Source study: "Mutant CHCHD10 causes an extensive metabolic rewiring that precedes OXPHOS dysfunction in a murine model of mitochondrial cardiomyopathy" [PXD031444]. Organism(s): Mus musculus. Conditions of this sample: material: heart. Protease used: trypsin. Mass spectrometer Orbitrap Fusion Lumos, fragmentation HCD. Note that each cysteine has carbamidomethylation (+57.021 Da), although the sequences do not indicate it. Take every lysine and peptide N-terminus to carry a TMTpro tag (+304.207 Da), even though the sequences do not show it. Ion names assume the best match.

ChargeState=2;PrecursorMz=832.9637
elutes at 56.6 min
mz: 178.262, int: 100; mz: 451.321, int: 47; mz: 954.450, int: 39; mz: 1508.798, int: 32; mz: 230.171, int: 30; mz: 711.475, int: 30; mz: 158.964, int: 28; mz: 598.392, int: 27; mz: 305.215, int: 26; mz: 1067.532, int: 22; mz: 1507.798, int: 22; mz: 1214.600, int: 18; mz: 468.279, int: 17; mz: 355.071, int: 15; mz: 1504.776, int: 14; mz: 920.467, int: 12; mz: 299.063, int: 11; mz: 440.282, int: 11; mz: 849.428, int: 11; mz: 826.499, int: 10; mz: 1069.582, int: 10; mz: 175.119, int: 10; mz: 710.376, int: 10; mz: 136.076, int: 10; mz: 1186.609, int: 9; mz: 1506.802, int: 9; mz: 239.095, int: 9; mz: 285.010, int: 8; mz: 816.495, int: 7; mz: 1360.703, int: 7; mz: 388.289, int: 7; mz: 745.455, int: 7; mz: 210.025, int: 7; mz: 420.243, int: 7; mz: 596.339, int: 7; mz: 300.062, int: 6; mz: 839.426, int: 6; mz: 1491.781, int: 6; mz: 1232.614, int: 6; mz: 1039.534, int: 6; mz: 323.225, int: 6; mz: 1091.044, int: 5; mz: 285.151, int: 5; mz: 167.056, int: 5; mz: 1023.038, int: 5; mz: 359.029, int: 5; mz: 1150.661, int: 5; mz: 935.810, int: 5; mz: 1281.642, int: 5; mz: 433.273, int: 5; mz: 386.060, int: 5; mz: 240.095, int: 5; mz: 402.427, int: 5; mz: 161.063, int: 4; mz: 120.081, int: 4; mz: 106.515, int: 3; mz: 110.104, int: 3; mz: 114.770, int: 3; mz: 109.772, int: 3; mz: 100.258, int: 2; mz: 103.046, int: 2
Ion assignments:
| m/z | ion |
|---|---|
| 120.081 | F immonium |
| 136.076 | Y immonium |
| 305.215 | whole tag |
| 440.282 | a1 |
| 451.321 | y1 |
| 468.279 | b1 |
| 596.339 | b2 |
| 598.392 | y2 |
| 710.376 | b3 |
| 711.475 | y3 |
| 826.499 | y4 |
| 839.426 | b4 |
| 954.450 | b5 |
| 1039.534 | a6 |
| 1067.532 | b6 |
| 1069.582 | y6 |
| 1186.609 | a7 |
| 1214.600 | b7 |
Peptide call: YQNEDLFK
Confidence: almost certain
Competing matches: -
Error: +3.7 ppm
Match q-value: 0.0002
Neutral mass: 1663.913 Da